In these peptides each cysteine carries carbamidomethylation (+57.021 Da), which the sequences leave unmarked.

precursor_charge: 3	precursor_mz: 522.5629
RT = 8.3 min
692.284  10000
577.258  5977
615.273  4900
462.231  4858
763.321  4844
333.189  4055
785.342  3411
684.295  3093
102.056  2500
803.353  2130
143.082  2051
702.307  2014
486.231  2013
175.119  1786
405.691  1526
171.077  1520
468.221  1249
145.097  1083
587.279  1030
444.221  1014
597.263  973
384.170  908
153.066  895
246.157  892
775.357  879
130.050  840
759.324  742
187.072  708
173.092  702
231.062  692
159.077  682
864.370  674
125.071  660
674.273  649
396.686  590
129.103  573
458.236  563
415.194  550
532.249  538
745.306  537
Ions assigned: y1 +R (175.12), y2 +A (246.16), y3 +S (333.19), y4 +E (462.23), y5 +D (577.26), y6 +D (692.28), y7 +A (763.32), y8 +T (864.37), b3 +ERE (415.19), b4 +A (486.23), b5 +E (615.27), b6 +S (702.31), b7 +T (803.35), y4-H2O (444.22), y6-H2O (674.27), y7-H2O (745.31), b4-H2O (468.22), b5-H2O (597.26), b6-H2O (684.30), b7-H2O (785.34), a1 (102.06), a4 (458.24), a5 (587.28), a7 (775.36), int TA-CO (145.10), int SA (159.08), int TA (173.09), int AD (187.07), int DD (231.06)
Putative IDs:
1. EREAESTADDESAR - 99%
Mods: none; Molecular formula: C59H96N20O30; Precursor mass error: +4.3 ppm; Share of listed intensity explained: 86%; Bonds covered: 11 of 13; Observed mass: 1564.667 Da

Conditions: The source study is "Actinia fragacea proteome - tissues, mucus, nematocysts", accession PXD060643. The sample originates from Actinia fragacea. Sample conditions: extract: SDT buffer protein extract, trypsin digest. Peptides were produced with trypsin as the protease. How were the spectra acquired? On Q Exactive HF, using HCD.